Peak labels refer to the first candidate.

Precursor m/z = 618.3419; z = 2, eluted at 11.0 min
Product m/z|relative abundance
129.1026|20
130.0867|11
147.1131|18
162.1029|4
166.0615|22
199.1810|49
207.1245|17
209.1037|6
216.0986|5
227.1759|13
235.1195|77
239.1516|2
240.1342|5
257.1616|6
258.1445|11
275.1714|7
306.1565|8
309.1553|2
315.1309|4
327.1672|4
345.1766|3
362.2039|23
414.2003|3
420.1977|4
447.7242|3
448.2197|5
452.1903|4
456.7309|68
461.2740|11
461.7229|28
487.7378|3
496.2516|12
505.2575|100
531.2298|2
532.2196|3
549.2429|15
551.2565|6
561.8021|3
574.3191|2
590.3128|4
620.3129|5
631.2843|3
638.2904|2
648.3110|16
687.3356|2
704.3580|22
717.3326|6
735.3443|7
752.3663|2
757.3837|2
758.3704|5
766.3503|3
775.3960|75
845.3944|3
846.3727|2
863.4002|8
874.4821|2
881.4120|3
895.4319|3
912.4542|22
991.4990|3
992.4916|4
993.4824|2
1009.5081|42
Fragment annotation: 147.1131 y1 | 275.1714 y2 | 362.2039 y3 | 461.2740 y4 | 590.3128 y5 | 704.3580 y6 | 912.4542 y8 | 456.7309 y8^2 | 1009.5081 y9 | 505.2575 y9^2 | 561.8021 y10^2 | 227.1759 b2 | 874.4821 b8 | 129.1026 y1-18 | 130.0867 y1-17 | 257.1616 y2-18 | 258.1445 y2-17 | 345.1766 y3-17 | 687.3356 y6-17 | 757.3837 y7-18 | 895.4319 y8-17 | 447.7242 y8-18^2 | 448.2197 y8-17^2 | 991.4990 y9-18 | 496.2516 y9-18^2 | 199.1810 a2 | 207.1245 internal PH-28 | 209.1037 internal HA | 216.0986 internal SQ | 235.1195 internal PH | 306.1565 internal PHA | 315.1309 internal ANE | 414.2003 internal ANEV | 420.1977 internal PHAN | 452.1903 internal HANE | 549.2429 internal PHANE | 648.3110 internal PHANEV
Proposed peptides:
  LLPHANEVSQK | 0.99
Modifications: none | Elemental formula: C54H90N16O17 | Calculated monoisotopic mass: 1234.6670 Da | Error: +1.8 ppm | Protein match: Apolipoprotein A-IV (APOA4, P06727) | Taxon: Homo sapiens | Observed mass: 1234.669 Da

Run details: The sample was taken from Homo sapiens. Serum proteomes were profiled longitudinally in mother-infant dyads with HLA-conferred type 1 diabetes susceptibility, where infants were weaned to extensively hydrolyzed or regular infant formula. Maternal samples were taken in pregnancy, at delivery and postpartum, and infant samples from cord blood onward, to study feeding effects, dyad correlations and perinatal and age-related changes. Serum diluted in 8 M urea, reduced (DTT), alkylated (IAA), trypsin digested, SepPak desalted; 500 ng on EASY-nLC 1200 with 40 cm C18 column, Q Exactive HF, data-dependent top-15 HCD. Recorded for this sample: material: cord blood serum; clinical group: HLA-conferred type 1 diabetes risk; time: birth. The proteins had been digested by trypsin. Spectra from Q Exactive HF, fragmentation method HCD.